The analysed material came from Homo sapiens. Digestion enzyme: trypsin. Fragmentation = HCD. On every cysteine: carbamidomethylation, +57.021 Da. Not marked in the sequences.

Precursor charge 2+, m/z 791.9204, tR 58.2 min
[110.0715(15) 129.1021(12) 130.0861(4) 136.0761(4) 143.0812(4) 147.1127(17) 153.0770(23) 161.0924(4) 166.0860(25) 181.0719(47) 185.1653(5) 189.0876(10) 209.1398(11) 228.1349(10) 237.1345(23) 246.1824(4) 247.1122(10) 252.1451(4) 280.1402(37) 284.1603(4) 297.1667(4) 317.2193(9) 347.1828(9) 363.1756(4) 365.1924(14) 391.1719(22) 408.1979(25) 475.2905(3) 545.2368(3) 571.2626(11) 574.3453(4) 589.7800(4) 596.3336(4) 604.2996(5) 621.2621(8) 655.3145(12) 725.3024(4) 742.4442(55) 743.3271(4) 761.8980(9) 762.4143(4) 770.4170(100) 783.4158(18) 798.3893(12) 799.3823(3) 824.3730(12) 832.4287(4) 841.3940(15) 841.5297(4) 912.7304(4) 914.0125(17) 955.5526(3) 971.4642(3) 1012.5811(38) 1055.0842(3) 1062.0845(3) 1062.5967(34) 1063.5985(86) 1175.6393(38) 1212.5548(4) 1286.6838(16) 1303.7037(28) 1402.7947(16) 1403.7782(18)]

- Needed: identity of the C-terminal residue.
  The residue is lysine (K).

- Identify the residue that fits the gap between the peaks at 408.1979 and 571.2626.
  The difference is 163.0647, which corresponds to tyrosine (Y), residue mass 163.0633.

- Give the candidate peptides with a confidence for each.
  - (carb)-HVQYGNVPAVSAAVK	very high, 99%

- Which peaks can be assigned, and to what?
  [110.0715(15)[imm. H] 129.1021(12)[y1-H2O+] 130.0861(4)[y1-NH3+] 136.0761(4)[imm. Y] 143.0812(4)[AA internal] 147.1127(17)[y1+] 153.0770(23)[a1+] 161.0924(4)[?] 166.0860(25)[?] 181.0719(47)[b1+] 185.1653(5)[?] 189.0876(10)[?] 209.1398(11)[?] 228.1349(10)[VQ internal] 237.1345(23)[?] 246.1824(4)[y2+] 247.1122(10)[?] 252.1451(4)[a2+] 280.1402(37)[b2+] 284.1603(4)[?] 297.1667(4)[?] 317.2193(9)[y3+] 347.1828(9)[?] 363.1756(4)[?] 365.1924(14)[?] 391.1719(22)[b3-NH3+] 408.1979(25)[b3+] 475.2905(3)[y5+] 545.2368(3)[?] 571.2626(11)[b4+] 574.3453(4)[y6+] 589.7800(4)[b11-NH3++] 596.3336(4)[?] 604.2996(5)[?] 621.2621(8)[?] 655.3145(12)[?] 725.3024(4)[b6-NH3+] 742.4442(55)[y8+] 743.3271(4)[?] 761.8980(9)[?] 762.4143(4)[?] 770.4170(100)[?] 783.4158(18)[parent-NH3++] 798.3893(12)[?] 799.3823(3)[?] 824.3730(12)[b7-NH3+] 832.4287(4)[?] 841.3940(15)[b7+] 841.5297(4)[y9+] 912.7304(4)[?] 914.0125(17)[?] 955.5526(3)[y10+] 971.4642(3)[?] 1012.5811(38)[y11+] 1055.0842(3)[?] 1062.0845(3)[?] 1062.5967(34)[?] 1063.5985(86)[?] 1175.6393(38)[y12+] 1212.5548(4)[?] 1286.6838(16)[y13-NH3+] 1303.7037(28)[y13+] 1402.7947(16)[?] 1403.7782(18)[?]]